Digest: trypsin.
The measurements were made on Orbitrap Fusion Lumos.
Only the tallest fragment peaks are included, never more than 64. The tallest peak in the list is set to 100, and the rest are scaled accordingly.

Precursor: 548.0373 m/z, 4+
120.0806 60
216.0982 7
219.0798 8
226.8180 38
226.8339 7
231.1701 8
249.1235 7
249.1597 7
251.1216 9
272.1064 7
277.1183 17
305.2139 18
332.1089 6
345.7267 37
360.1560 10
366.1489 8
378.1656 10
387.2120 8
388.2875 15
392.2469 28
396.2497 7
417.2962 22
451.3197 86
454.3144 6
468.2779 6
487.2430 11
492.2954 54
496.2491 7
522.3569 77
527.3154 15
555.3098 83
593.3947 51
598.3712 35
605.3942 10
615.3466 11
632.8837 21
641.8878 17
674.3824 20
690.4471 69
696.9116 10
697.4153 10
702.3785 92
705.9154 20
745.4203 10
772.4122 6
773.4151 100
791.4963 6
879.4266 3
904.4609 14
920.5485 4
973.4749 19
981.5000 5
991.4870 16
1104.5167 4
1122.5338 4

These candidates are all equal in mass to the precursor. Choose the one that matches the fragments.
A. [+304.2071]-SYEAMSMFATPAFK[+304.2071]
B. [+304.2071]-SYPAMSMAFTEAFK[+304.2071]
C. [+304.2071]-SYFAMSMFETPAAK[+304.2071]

C: [+304.2071]-SYFAMSMFETPAAK[+304.2071].

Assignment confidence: 99%
Explained peaks: y1 451.3197; y2 522.3569; y3 593.3947; y4 690.4471; y4++ 345.7267; y5 791.4963; y5++ 396.2497; b1 392.2469; b2 555.3098; b3 702.3785; b4 773.4151; b5 904.4609; b6 991.4870; b7 1122.5338; b6-H2O 973.4749; b7-H2O 1104.5167; a2 527.3154; a3 674.3824; a4 745.4203; internal MS 219.0798; internal FE-CO 249.1235; internal FE 277.1183; internal FET-H2O 360.1560; internal SMF 366.1489; internal FET 378.1656; imm(F) 120.0806; intact tag 305.2139